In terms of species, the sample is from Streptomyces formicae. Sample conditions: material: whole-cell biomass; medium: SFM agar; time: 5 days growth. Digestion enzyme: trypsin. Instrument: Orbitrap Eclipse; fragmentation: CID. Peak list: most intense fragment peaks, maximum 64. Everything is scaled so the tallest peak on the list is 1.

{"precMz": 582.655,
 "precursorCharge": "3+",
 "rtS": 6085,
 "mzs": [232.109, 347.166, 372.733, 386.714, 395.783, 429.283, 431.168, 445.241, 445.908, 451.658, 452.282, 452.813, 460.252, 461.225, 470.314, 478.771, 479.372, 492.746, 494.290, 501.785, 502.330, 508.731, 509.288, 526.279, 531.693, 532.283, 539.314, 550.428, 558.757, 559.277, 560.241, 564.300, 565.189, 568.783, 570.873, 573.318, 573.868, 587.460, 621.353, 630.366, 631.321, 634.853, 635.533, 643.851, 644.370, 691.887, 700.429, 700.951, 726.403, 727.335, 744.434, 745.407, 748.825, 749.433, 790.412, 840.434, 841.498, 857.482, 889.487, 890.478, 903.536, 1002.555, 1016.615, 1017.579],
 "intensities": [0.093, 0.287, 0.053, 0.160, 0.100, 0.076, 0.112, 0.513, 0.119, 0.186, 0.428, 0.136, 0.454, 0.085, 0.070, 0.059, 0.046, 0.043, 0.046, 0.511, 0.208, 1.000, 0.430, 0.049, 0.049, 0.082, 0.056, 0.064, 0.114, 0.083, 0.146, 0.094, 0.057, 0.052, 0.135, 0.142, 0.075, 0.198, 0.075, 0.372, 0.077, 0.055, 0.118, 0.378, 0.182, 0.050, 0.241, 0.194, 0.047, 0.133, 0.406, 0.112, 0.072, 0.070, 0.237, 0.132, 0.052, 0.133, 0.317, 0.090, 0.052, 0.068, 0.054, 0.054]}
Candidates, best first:
1. (+304.21)-SWPDVLNGLLDGR, 99%
Modified residues: a TMTpro tag on the N-terminus
Calculated mass: 1744.9433 Da
From protein: Anthranilate phosphoribosyltransferase (trpD, A0A291Q5S6)
Protein's organism: Streptomyces formicae
Residues the ladder does not order: S1-D4, D11-R13
Peak labels: y4 460.252, y6 630.366, b5 889.487, y3 347.166, b4 790.412, y5 573.318, y8 857.482, y8-NH3 840.434, b5 M+1 890.478, b6 1002.555, y9^2 478.771, y7-H2O 726.403